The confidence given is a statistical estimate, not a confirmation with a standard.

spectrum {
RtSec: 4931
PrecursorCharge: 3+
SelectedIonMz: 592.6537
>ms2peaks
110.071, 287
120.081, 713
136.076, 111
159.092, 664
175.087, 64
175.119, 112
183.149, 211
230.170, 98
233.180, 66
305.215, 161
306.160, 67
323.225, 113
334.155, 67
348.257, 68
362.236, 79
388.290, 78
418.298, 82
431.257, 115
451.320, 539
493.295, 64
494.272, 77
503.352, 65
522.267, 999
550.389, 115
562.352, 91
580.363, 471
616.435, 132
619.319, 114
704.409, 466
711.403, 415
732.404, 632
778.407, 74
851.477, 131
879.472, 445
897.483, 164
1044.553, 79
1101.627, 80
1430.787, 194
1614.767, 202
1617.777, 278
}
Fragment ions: 451.320 y1+, 580.363 y2+, 711.403 y3+, 897.483 y4+, 1044.553 y5+, 362.236 b1+, 522.267 b2+, 619.319 b3+, 732.404 b4+, 879.472 b5+, 562.352 y2-H2O+, 494.272 a2+, 704.409 a4+, 851.477 a5+, 306.160 int(FW-CO), 334.155 int(FW), 120.081 imm F, 159.092 imm W, 305.215 tag ion
Putative peptide: [TMTpro]-GC[Carbamidomethyl]PIFWMEK[TMTpro]
Confidence: 0.99
Alternatives: none in contention
Mods: a TMTpro tag on the N-terminus, carbamidomethylation on C2 and a TMTpro tag on K9 | Molecular formula: C70[13C]14H128N14[15N]4O19S2 | Calculated mass: 1774.9396 Da | Backbone bonds with an ion: 8 of 8 | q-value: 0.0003 | Source protein: N-alpha-acetyltransferase 80 (Naa80, A6I2Y5) | Protein positions: 302-310 | Species: Rattus norvegicus | Precursor neutral mass: 1774.939 Da

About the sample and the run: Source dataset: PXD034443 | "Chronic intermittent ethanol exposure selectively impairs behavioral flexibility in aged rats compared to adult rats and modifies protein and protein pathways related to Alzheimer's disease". Sample source (organism): Rattus norvegicus. Sample conditions: material: hippocampus; time: aged (70 weeks old at start); tmt mix: ethanol gavage and water gavage rats; fraction: 15. The proteins were cleaved with trypsin. Instrument: Q Exactive HF.